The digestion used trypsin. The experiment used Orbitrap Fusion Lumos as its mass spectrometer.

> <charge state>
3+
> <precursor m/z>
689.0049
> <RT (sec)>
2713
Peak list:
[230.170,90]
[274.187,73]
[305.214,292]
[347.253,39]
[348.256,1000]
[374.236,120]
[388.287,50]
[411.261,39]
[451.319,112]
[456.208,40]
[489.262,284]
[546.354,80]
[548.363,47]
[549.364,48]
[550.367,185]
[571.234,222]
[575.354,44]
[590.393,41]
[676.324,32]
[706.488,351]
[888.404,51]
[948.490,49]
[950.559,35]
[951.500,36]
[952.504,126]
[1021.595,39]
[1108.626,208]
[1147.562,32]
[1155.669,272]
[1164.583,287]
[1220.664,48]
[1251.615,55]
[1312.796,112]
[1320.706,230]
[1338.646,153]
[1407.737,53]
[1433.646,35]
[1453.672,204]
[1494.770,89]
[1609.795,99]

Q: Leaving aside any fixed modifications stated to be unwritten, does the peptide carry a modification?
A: Yes, namely a TMTpro tag on the N-terminus, trioxidation on C1 and a TMTpro tag on K13.

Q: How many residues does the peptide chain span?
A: The peptide is 13 residues long.

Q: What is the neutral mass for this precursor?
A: Evaluating 3 × (m/z − 1.00728) gives 2063.993 Da.

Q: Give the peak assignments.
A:
451.319,y1
706.488,y3
411.261,y4++
950.559,y5
1021.595,y6
1108.626,y7
1320.706,y9
1407.737,y10
1494.770,y11
1609.795,y12
456.208,b1
571.234,b2
590.393,y2-NH3
305.214,tag ion

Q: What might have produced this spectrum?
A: (+304.21)-C(+47.98)DSSPDSAEDVRK(+304.21) (confidence 0.90)